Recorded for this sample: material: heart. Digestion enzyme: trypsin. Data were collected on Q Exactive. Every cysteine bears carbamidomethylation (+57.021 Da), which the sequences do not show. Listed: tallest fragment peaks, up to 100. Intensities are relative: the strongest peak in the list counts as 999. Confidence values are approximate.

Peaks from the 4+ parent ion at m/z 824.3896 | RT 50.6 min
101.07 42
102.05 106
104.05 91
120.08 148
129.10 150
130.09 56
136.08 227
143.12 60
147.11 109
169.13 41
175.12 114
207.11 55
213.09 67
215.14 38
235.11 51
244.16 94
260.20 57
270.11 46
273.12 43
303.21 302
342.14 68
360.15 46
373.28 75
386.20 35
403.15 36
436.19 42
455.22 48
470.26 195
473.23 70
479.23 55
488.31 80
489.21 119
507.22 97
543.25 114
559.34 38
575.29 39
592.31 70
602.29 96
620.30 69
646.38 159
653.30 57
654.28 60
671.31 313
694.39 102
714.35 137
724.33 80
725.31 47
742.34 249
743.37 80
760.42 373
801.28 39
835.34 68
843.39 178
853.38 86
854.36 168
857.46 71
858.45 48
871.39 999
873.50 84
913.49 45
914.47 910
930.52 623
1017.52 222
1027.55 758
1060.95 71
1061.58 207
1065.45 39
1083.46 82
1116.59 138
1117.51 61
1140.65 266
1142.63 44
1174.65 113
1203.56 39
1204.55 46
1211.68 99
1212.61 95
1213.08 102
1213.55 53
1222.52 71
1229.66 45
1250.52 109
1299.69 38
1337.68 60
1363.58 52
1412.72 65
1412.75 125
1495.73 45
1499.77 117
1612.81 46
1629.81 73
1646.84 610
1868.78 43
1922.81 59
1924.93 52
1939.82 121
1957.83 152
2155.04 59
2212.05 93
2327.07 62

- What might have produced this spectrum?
  QREEQAEPDGTEDADKSAYLMGLNSADLLK
Probability: 99%
Competing matches: -

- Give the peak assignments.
  147.11 is y1 | 260.20 is y2 | 373.28 is y3 | 488.31 is y4 | 559.34 is y5 | 646.38 is y6 | 760.42 is y7 | 873.50 is y8 | 930.52 is y9 | 1174.65 is y11 | 2155.04 is y20 | 2212.05 is y21 | 2327.07 is y22 | 543.25 is b4 | 671.31 is b5 | 742.34 is b6 | 871.39 is b7 | 436.19 is b7++ | 1083.46 is b9 | 1957.83 is b18 | 1060.95 is b19++ | 129.10 is y1-H2O | 130.09 is y1-NH3 | 913.49 is y9-NH3 | 1203.56 is y23-H2O++ | 653.30 is b5-H2O | 654.28 is b5-NH3 | 724.33 is b6-H2O | 725.31 is b6-NH3 | 853.38 is b7-H2O | 854.36 is b7-NH3 | 1065.45 is b9-H2O | 1868.78 is b17-H2O | 1939.82 is b18-H2O | 101.07 is a1 | 714.35 is a6 | 843.39 is a7 | 213.09 is int(PD) | 270.11 is int(PDG) | 273.12 is int(NSA) | 386.20 is int(LNSA) | 102.05 is E immonium | 104.05 is M immonium | 136.08 is Y immonium
Another precursor seems to contribute: FSGGSAIIGYYLDKR, charge 2, m/z 823.93; its peaks: 175.12 is y1 | 235.11 is b2 | 303.21 is y2 | 507.22 is b6 | 620.30 is b7 | 694.39 is y5 | 914.47 is y7 | 1027.55 is y8 | 1412.75 is y13 | 1499.77 is y14